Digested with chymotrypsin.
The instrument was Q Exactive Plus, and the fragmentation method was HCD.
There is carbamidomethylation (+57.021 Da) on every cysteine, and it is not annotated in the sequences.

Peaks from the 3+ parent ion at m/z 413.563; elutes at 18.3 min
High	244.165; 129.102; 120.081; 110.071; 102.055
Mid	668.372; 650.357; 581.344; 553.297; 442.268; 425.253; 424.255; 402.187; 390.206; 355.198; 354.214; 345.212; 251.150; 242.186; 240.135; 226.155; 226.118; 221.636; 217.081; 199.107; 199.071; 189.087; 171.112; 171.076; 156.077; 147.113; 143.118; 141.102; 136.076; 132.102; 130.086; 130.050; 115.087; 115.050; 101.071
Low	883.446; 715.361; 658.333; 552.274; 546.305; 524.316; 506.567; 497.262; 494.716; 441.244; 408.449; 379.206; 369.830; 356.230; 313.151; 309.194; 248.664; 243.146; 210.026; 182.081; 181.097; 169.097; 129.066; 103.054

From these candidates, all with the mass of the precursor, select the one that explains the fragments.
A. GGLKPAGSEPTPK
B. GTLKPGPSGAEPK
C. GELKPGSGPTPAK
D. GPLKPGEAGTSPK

A (GGLKPAGSEPTPK).

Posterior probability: 99%
Labelled peaks: {"Imm-E": 102.055, "b2": 115.050, "y1-H2O": 129.102, "y1-NH3": 130.086, "y1": 147.113, "y4^2": 221.636, "internal PAG": 226.118, "y2-H2O": 226.155, "y2": 244.165, "internal PAGS": 313.151, "y3": 345.212, "internal KPAG": 354.214, "b4": 356.230, "b9-H2O^2": 390.206, "y4-H2O": 424.255, "y4": 442.268, "b6": 524.316, "y5-H2O": 553.297, "b7": 581.344, "b8-H2O": 650.357, "y6": 658.333, "b8": 668.372, "y7": 715.361, "y9": 883.446}